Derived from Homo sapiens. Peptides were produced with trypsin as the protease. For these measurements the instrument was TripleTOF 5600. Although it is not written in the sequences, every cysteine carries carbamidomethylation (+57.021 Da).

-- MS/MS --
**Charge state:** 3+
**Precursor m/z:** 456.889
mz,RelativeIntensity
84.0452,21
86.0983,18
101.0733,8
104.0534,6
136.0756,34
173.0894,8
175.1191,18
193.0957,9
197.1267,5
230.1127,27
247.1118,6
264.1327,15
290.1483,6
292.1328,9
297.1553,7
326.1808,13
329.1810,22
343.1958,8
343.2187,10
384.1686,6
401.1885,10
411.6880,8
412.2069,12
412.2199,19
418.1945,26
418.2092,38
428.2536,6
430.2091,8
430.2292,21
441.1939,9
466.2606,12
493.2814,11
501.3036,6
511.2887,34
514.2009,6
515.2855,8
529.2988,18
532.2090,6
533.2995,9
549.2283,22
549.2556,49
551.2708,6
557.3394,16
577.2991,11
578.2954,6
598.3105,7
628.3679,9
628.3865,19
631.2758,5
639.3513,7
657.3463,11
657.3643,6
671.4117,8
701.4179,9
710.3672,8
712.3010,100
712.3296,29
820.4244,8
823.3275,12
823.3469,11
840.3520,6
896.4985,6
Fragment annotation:
- y_1 +R, 175.1191
- y_2 +D, 290.1483
- y_3 +Q, 418.2092
- y_4 +M, 549.2556
- y_5 +Y, 712.3010
- y_6 +Q, 840.3520
- b_2 +TQ, 230.1127
- b_3 +V, 329.1810
- b_4 +T, 430.2292
- b_5 +V, 529.2988
- b_6 +Q, 657.3643
- b_7 +Y, 820.4244
- y_4-NH3, 532.2090
- y_6-NH3, 823.3469
- y_6-H2O^2, 411.6880
- b_4-H2O, 412.2199
- b_5-H2O, 511.2887
- b_6-H2O, 639.3513
- a_5, 501.3036
- int QVTV, 428.2536
- imm Q-NH3, 84.0452
- imm M, 104.0534
- imm Y, 136.0756
Best candidate: TQVTVQYMQDR
Estimated probability: 99%
Calculated mass: 1367.6503 Da; Matched intensity: 53%; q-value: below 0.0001; Protein match: S-adenosylmethionine synthase isoform type-2 (MAT2A, P31153); Protein positions: 182-192; Species: Homo sapiens; Precursor neutral mass: 1367.645 Da; Residues the ladder does not order: T1-Q2